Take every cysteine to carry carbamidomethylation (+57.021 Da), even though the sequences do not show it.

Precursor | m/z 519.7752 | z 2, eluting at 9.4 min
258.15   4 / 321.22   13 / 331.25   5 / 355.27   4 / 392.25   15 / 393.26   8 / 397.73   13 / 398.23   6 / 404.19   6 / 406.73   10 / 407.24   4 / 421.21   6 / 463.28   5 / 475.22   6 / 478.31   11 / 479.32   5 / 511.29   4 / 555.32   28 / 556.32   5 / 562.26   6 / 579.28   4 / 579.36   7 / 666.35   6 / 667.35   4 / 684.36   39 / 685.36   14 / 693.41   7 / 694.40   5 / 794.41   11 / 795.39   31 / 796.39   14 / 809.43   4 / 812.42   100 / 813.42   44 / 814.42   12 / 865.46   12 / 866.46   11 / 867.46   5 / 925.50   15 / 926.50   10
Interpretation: LIQEYASSK, probability 0.99
Elemental formula: C46H75N11O16
Theoretical neutral mass: 1037.5393 Da
Matched intensity: 73%
Protein: V-type proton ATPase subunit d (VMA6, P32366)
Protein positions: 67-75
Observed mass: 1037.536 Da
Termini: one end was not made by the enzyme
Residues the ladder does not order: S7-K9
Fragment ions: 321.22: y3, 355.27: b3, 392.25: y4, 397.73: y7-H2O²⁺, 406.73: y7²⁺, 463.28: y8²⁺, 555.32: y5, 556.32: y5+i, 666.35: y6-H2O, 684.36: y6, 685.36: y6+i, 794.41: y7-H2O, 795.39: y7-NH3, 796.39: y7-NH3+i, 812.42: y7, 813.42: y7+i, 925.50: y8, 926.50: y8+i

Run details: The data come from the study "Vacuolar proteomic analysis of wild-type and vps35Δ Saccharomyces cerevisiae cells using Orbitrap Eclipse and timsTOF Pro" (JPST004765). Organism: Saccharomyces cerevisiae. Sample details: strain: BY4741; material: isolated vacuoles; genotype: wild type; time: stationary phase. Proteins were proteolysed with trypsin. Fragment m/z values are accurate only to about 0.5.